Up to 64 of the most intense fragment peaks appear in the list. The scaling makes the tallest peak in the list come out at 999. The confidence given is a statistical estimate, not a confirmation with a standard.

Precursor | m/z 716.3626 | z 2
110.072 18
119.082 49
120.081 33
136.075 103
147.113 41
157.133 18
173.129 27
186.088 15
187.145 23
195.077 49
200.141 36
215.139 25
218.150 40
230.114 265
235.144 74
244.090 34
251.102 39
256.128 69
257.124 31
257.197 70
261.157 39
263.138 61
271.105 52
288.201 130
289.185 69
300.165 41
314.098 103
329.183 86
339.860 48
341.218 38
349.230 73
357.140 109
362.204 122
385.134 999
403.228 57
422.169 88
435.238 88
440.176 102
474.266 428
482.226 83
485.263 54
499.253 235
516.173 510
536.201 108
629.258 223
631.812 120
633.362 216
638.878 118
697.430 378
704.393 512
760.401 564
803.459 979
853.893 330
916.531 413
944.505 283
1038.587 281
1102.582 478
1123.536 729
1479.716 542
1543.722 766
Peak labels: y1+ at 147.113 | int(AGT) at 230.114 | y2+ at 261.157 | b3+ at 314.098 | int(LTN) at 329.183 | int(IVAG) at 341.218 | a4+ at 357.140 | y3+ at 362.204 | b4+ at 385.134 | b5+ at 516.173 | b6+ at 629.258 | y6+ at 633.362 | y7+ at 704.393 | y8+ at 803.459
Peptide call: (-17.03)-QSDAMIVAGTLTNK
Estimated confidence: firm, 99%
PTMs: cyclisation to pyroglutamate on the N-terminus
Monoisotopic mass: 1430.7075 Da
Bond coverage: 9 of 13
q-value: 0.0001
Organism: Chlamydomonas reinhardtii
Residues the ladder does not order: Q1-D3, G9-L11

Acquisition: The sample originates from Chlamydomonas reinhardtii. Recorded for this sample: material: cells, membrane-enriched pellet; treatment: control (UV-B blocked); time: 16 h; medium: High Salt Medium. Proteins were proteolysed with trypsin. The data come from Q Exactive HF.